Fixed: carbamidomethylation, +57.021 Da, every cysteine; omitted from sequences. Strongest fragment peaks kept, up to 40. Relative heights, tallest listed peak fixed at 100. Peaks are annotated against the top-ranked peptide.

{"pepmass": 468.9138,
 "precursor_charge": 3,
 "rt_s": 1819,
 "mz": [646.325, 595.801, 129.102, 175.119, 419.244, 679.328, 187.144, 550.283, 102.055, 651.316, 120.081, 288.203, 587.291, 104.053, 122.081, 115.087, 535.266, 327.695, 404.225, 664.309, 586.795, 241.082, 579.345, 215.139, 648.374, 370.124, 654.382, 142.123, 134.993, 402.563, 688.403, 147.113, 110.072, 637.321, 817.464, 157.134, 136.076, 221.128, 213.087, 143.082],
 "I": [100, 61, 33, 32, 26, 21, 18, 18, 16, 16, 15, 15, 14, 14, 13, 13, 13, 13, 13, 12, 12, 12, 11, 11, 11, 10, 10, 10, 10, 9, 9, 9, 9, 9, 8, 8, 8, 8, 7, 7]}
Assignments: 175.119 y1 +R | 404.225 y3 +TQ | 535.266 y4 +M | 664.309 y5 +E | 595.801 y9++ | 646.325 y10++ +T | 215.139 b2 +LT | 586.795 y9-H2O++ | 587.291 y9-NH3++ | 637.321 y10-H2O++ | 187.144 a2 | 102.055 immonium E | 104.053 immonium M
Proposed peptide: LTQRLEEMTQR 0.99
Chemical formula: C57H101N19O20S
Calculated monoisotopic mass: 1403.7191 Da
Precursor mass error: +0.3 ppm
Intensity explained: 49%
Protein match: Matrilin-2 (MATN2, O00339)
Position in protein: 935-945
Species: Homo sapiens
Measured neutral mass: 1403.720 Da
Order not shown by the fragments: Q3-E6, T9-Q10

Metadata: The sample material stems from Homo sapiens. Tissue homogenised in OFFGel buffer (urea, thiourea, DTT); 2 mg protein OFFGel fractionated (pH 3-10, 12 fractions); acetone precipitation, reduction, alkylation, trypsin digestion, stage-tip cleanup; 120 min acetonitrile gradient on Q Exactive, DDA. Sample conditions: run type: fraction series; material: ureter tissue; clinical group: healthy; extract: whole tissue protein extract, OFFGel isoelectric focusing prefractionation, tryptic digest; method: Q Exactive, 120 min reversed-phase gradient, DDA; fraction: OFFGel fraction 6. Proteins were subjected to digestion with trypsin. Fragmentation | HCD.